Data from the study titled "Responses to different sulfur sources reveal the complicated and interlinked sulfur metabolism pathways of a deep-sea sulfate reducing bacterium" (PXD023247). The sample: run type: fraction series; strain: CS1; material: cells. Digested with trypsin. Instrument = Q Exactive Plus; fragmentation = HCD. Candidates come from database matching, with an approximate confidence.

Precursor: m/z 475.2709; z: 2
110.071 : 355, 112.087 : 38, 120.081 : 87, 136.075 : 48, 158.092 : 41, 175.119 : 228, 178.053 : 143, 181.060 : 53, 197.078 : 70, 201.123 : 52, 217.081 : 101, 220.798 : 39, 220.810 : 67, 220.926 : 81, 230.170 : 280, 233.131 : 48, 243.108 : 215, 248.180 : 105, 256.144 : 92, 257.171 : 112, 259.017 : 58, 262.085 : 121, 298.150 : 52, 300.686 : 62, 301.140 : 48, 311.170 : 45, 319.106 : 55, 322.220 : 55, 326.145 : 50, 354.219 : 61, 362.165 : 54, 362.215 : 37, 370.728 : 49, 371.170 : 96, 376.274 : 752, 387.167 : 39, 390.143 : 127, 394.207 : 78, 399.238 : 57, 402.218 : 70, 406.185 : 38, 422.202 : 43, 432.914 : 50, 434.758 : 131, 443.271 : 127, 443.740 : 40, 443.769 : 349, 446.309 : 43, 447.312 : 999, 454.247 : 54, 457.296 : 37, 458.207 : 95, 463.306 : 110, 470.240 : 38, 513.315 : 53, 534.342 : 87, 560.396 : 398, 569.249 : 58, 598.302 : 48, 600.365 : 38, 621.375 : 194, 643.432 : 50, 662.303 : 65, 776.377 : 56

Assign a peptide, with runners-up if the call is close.
AGNM(+15.99)LAK(+229.16)
How sure: probable, 95%
Other contenders: n/a

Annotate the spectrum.
230.17 whole tag
243.11 b3
319.11 internal GNM(+15.99)
322.22 y4-CH4SO++
326.15 b4-CH4SO
354.22 y4++
376.27 y1
390.14 b4
443.27 precursor-CH4SO++
447.31 y2
560.40 y3
643.43 y4-CH4SO